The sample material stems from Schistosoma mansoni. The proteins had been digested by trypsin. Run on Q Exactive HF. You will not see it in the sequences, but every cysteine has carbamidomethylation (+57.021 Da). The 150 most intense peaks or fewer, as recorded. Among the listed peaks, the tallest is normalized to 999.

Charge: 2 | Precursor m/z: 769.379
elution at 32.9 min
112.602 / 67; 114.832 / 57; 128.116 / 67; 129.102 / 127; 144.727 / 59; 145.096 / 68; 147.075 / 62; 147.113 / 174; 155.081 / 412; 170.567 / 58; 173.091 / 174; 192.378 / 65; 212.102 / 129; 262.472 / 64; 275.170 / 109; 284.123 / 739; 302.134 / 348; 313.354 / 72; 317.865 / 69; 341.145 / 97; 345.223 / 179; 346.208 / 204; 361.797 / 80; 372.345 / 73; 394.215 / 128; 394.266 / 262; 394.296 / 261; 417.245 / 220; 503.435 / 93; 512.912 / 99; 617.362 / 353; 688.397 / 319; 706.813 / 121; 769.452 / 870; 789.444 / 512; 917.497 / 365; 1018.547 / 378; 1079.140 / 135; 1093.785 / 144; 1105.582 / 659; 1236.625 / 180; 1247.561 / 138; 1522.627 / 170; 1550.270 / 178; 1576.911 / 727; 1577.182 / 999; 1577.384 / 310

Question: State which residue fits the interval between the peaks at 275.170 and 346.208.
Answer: Gap 71.038: alanine (A), residue mass 71.037.

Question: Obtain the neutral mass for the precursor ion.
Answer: 1536.743 Da = 2 × (m/z − 1.00728).

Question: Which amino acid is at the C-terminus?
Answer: K, lysine.

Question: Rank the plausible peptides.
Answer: ATEMSTQTASLAAQK - almost certain

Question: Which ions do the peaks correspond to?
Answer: 147.113: y1 +K | 275.170: y2 +Q | 346.208: y3 +A | 417.245: y4 +A | 617.362: y6 +SL | 688.397: y7 +A | 789.444: y8 +T | 917.497: y9 +Q | 1018.547: y10 +T | 1105.582: y11 +S | 1236.625: y12 +M | 173.091: b2 +AT | 302.134: b3 +E | 129.102: y1-H2O | 155.081: b2-H2O | 284.123: b3-H2O | 145.096: a2

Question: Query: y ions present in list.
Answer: y1, y2, y3, y4, y6, y7, y8, y9, y10, y11 and y12.

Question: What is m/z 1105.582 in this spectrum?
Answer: The peak at m/z 1105.582 is y11: the last 11 residues (STQTASLAAQK), charge 1+.